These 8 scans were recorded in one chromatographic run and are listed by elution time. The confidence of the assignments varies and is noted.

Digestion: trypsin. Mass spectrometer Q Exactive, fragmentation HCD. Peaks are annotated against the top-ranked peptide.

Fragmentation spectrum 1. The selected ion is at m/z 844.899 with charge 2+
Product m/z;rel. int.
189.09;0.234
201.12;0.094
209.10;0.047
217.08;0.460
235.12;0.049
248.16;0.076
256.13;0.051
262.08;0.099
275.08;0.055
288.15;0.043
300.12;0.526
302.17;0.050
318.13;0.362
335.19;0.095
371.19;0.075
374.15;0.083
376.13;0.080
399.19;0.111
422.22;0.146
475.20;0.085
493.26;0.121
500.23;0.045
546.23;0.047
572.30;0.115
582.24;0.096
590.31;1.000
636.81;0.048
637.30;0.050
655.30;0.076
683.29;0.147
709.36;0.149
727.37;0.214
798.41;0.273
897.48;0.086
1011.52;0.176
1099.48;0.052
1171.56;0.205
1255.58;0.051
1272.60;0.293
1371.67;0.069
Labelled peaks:
| m/z | ion |
|---|---|
| 189.09 | a2 |
| 217.08 | b2 |
| 262.08 | int(CTG) |
| 300.12 | b3-H2O |
| 302.17 | int(TTV) |
| 318.13 | b3 |
| 399.19 | b4-H2O |
| 500.23 | b5-H2O |
| 636.81 | y11++ |
| 1171.56 | y10 |
| 1255.58 | y11-NH3 |
| 1272.60 | y11 |
| 1371.67 | y12 |
Match: DTTVTTCTGVEMFRK (leaning)

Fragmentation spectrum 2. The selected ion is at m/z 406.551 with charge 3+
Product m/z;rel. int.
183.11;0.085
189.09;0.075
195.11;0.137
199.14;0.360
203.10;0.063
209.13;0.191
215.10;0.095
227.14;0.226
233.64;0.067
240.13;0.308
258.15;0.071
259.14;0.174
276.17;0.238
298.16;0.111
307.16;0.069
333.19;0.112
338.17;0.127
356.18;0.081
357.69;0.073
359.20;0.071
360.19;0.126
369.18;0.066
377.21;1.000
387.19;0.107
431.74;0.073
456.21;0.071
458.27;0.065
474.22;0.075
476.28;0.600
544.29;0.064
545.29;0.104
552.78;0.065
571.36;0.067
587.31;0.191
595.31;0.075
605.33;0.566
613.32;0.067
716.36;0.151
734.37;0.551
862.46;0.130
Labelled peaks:
| m/z | ion |
|---|---|
| 199.14 | a2 |
| 203.10 | int(TT) |
| 209.13 | b2-H2O |
| 227.14 | b2 |
| 233.64 | b4-H2O++ |
| 240.13 | int(EK-H2O) |
| 258.15 | int(EK) |
| 259.14 | y2-NH3 |
| 276.17 | y2 |
| 298.16 | b5-H2O++ |
| 307.16 | b5++ |
| 338.17 | b3-H2O |
| 356.18 | b3 |
| 359.20 | y3-H2O |
| 360.19 | y3-NH3 |
| 369.18 | int(EKE-H2O) |
| 377.21 | y3 |
| 387.19 | int(EKE) |
| 431.74 | y7++ |
| 458.27 | y4-H2O |
| 474.22 | int(SEKE) |
| 476.28 | y4 |
| 587.31 | y5-H2O |
| 595.31 | b5-H2O |
| 605.33 | y5 |
| 613.32 | b5 |
| 716.36 | y6-H2O |
| 734.37 | y6 |
| 862.46 | y7 |
Match: [Delta:H(2)C(2)]-ISEKEEVTTR (fairly confident)
Calculated monoisotopic mass: 1216.6299 Da

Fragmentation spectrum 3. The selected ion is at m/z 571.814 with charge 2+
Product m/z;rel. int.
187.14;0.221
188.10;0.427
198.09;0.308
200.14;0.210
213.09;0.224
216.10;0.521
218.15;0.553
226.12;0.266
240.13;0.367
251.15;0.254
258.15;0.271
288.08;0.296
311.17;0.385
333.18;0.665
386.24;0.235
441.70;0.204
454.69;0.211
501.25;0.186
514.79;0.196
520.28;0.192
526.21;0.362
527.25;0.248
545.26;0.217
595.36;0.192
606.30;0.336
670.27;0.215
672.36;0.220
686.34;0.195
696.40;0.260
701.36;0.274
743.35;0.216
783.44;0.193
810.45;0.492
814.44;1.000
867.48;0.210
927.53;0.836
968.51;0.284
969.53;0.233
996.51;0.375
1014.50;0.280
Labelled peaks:
| m/z | ion |
|---|---|
| 188.10 | a2 |
| 198.09 | b2-H2O |
| 213.09 | int(PD) |
| 216.10 | b2 |
| 258.15 | y2-H2O |
| 311.17 | b3-H2O |
| 333.18 | y3 |
| 514.79 | y9++ |
| 527.25 | y5-H2O |
| 545.26 | y5 |
| 701.36 | y6 |
| 810.45 | b7 |
| 814.44 | y7 |
| 867.48 | b8 |
| 927.53 | y8 |
| 968.51 | a9 |
| 996.51 | b9 |
Match: NTLIRPDGEK (confident)
Calculated monoisotopic mass: 1141.6091 Da

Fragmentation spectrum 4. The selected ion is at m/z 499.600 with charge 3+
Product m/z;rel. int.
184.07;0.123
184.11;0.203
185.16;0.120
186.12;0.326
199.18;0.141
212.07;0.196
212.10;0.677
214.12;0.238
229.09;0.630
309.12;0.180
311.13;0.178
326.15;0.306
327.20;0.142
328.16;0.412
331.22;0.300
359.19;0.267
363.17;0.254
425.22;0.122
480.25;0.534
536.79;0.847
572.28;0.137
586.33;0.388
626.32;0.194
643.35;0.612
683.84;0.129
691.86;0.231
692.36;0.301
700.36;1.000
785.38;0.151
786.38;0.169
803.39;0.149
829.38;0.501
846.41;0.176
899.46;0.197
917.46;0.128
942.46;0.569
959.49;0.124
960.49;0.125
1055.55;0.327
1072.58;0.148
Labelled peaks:
| m/z | ion |
|---|---|
| 184.11 | a2 |
| 186.12 | int(NV-CO) |
| 212.10 | b2 |
| 214.12 | int(NV) |
| 229.09 | int(NN) |
| 309.12 | b3-NH3 |
| 326.15 | b3 |
| 327.20 | int(NVI) |
| 328.16 | int(NNV) |
| 331.22 | y2 |
| 359.19 | y5++ |
| 425.22 | b4 |
| 480.25 | y7++ |
| 536.79 | y8++ |
| 572.28 | y4-NH3 |
| 586.33 | y9++ |
| 643.35 | y10++ |
| 691.86 | y11-NH3++ |
| 692.36 | y11-NH3++ isotope |
| 700.36 | y11++ |
| 829.38 | y6-NH3 |
| 846.41 | y6 |
| 942.46 | y7-NH3 |
| 959.49 | y7 |
| 960.49 | y7 isotope |
| 1055.55 | y8-NH3 |
| 1072.58 | y8 |
Match: PNNVIIEQEERR (confident)
Calculated monoisotopic mass: 1495.7743 Da

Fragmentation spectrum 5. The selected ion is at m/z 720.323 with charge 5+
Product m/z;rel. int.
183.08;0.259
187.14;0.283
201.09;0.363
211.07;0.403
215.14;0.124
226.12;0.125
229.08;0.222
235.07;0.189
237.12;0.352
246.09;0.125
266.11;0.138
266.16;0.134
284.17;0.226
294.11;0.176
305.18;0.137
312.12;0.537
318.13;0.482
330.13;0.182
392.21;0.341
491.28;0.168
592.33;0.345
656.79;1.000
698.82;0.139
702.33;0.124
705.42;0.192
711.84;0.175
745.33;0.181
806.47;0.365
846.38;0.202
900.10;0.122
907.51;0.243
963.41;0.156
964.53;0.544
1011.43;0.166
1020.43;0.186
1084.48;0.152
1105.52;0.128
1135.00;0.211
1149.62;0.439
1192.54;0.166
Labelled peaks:
| m/z | ion |
|---|---|
| 201.09 | a2 |
| 211.07 | b2-H2O |
| 229.08 | b2 |
| 266.16 | y2-H2O |
| 284.17 | y2 |
| 312.12 | b3-H2O |
| 330.13 | b3 |
| 745.33 | y6 |
| 846.38 | y7 |
| 1011.43 | y16-H2O++ |
| 1020.43 | y16++ |
| 1084.48 | y17++ |
| 1135.00 | y18++ |
Match: [Delta:H(2)C(2)]-DSTYSM[Oxidation]SSTLTLTKDEYERHNSYTC[Carbamidomethyl]EATHK (tentative)

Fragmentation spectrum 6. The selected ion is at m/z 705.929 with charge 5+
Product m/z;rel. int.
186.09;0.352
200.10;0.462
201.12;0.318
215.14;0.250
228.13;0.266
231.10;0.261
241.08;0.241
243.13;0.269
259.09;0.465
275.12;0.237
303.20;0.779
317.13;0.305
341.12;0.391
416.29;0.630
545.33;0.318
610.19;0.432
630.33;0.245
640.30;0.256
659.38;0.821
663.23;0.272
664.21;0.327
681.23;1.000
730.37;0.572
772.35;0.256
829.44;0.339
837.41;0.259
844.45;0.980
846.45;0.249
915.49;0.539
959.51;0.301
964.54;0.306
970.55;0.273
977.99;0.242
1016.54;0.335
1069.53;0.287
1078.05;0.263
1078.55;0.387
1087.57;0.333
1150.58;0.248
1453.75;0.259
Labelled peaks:
| m/z | ion |
|---|---|
| 186.09 | int(NA) |
| 215.14 | int(IE-CO) |
| 243.13 | int(IE) |
| 275.12 | int(HH) |
| 303.20 | y3 |
| 317.13 | int(NAM) |
| 416.29 | y4 |
| 545.33 | y5 |
| 610.19 | b5 |
| 659.38 | y6 |
| 663.23 | b6-H2O |
| 664.21 | b6-NH3 |
| 681.23 | b6 |
| 844.45 | y8 |
| 915.49 | y9 |
| 977.99 | y18++ |
| 1016.54 | y10 |
| 1087.57 | y11 |
Match: TSM[Oxidation]C[Carbamidomethyl]NAMEDMGLVIEVHHHEVATAGQNEIGVK with an M+2 precursor (fairly confident)
Calculated monoisotopic mass: 3522.6000 Da

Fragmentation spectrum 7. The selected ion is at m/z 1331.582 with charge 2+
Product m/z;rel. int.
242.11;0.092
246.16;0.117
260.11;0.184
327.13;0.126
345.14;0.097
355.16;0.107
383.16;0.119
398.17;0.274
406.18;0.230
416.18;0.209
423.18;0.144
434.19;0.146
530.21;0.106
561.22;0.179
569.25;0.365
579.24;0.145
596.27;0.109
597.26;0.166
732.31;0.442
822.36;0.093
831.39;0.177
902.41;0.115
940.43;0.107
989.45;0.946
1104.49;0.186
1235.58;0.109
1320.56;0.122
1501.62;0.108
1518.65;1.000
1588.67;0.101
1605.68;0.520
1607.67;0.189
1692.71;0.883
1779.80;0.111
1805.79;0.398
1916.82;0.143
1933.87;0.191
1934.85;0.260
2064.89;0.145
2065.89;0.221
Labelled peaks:
| m/z | ion |
|---|---|
| 246.16 | y2 |
| 260.11 | int(MQ) |
| 345.14 | b4-H2O |
| 406.18 | y3 |
| 416.18 | b5-H2O |
| 434.19 | b5 |
| 530.21 | int(PTSED) |
| 569.25 | y4 |
| 579.24 | b6-H2O |
| 597.26 | b6 |
| 732.31 | y5 |
| 831.39 | y6 |
| 902.41 | y7 |
| 989.45 | y8 |
| 1104.49 | y9 |
| 1320.56 | y11 |
| 1501.62 | y13-NH3 |
| 1518.65 | y13 |
| 1588.67 | y14-NH3 |
| 1605.68 | y14 |
| 1692.71 | y15 |
| 1805.79 | y16 |
| 1916.82 | y17-NH3 |
| 1933.87 | y17 |
| 2064.89 | y18 |
| 2065.89 | y18 isotope |
Match: SSSTAYMQLSSPTSEDSAVYYC[Carbamidomethyl]AR with an M+1 precursor (confident)
Calculated monoisotopic mass: 2660.1370 Da

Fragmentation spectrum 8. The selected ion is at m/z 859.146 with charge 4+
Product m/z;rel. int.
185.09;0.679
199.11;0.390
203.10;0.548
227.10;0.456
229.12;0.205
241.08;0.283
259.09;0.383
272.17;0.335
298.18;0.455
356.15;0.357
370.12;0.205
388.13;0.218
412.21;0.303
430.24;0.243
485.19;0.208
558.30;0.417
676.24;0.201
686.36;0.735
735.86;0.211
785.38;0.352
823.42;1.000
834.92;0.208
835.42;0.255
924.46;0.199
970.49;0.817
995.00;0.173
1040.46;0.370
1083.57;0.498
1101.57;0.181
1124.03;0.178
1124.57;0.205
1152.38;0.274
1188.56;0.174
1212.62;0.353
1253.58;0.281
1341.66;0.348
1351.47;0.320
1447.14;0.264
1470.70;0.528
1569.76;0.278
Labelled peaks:
| m/z | ion |
|---|---|
| 185.09 | b2-H2O |
| 199.11 | int(TP) |
| 203.10 | b2 |
| 227.10 | int(PE) |
| 229.12 | int(VE) |
| 241.08 | int(EE-H2O) |
| 259.09 | int(EE) |
| 272.17 | y2 |
| 298.18 | b3-H2O |
| 356.15 | int(PEE) |
| 370.12 | int(EEE-H2O) |
| 388.13 | int(EEE) |
| 412.21 | y7++ |
| 430.24 | y4 |
| 485.19 | int(PEEE) |
| 558.30 | y5 |
| 686.36 | y6 |
| 735.86 | y12++ |
| 785.38 | y13++ |
| 823.42 | y7 |
| 834.92 | y14++ |
| 835.42 | y14++ isotope |
| 970.49 | y8 |
| 1083.57 | y9 |
| 1124.03 | y20++ |
| 1188.56 | y21++ |
| 1212.62 | y10 |
| 1341.66 | y11 |
| 1470.70 | y12 |
| 1569.76 | y13 |
Match: TTIPEEEEEEEEAAGVVVEEELFHQQGTPR and a sodium ion in place of a proton (+21.982 Da), position not fixed by the fragments (fairly confident)